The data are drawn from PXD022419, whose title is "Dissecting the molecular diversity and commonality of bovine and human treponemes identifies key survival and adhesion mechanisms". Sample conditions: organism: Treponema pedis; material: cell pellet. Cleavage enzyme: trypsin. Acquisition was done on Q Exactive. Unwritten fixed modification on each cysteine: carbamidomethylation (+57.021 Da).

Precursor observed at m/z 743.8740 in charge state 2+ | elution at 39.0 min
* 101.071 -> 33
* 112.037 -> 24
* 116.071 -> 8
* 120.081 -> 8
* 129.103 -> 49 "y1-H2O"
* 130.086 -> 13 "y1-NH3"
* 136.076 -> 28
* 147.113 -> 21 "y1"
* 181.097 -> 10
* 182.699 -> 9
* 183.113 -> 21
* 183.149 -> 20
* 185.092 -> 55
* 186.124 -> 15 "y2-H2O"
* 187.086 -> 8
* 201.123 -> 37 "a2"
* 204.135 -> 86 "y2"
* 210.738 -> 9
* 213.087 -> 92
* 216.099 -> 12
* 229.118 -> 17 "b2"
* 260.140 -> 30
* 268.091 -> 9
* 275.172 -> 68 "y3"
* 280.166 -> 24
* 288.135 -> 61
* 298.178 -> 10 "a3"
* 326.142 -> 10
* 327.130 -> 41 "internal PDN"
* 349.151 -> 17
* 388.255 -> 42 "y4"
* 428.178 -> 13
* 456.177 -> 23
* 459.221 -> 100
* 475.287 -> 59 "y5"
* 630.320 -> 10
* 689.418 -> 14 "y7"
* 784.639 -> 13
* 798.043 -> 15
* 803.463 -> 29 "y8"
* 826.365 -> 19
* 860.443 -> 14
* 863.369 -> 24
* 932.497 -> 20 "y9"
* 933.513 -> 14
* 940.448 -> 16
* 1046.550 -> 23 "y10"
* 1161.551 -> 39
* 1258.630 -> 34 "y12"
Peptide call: LDPDNENTLSLAGK
Confidence: very strong
Modified residues: none; Backbone bonds with an ion: 10 of 13; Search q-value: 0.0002; Protein: TPR domain-containing protein (TPE_2396, S5ZWS9); Position in protein: 441-454; Neutral mass: 1485.733 Da; Residues whose order the peaks leave open: L1-D2, P3-D4, T8-L9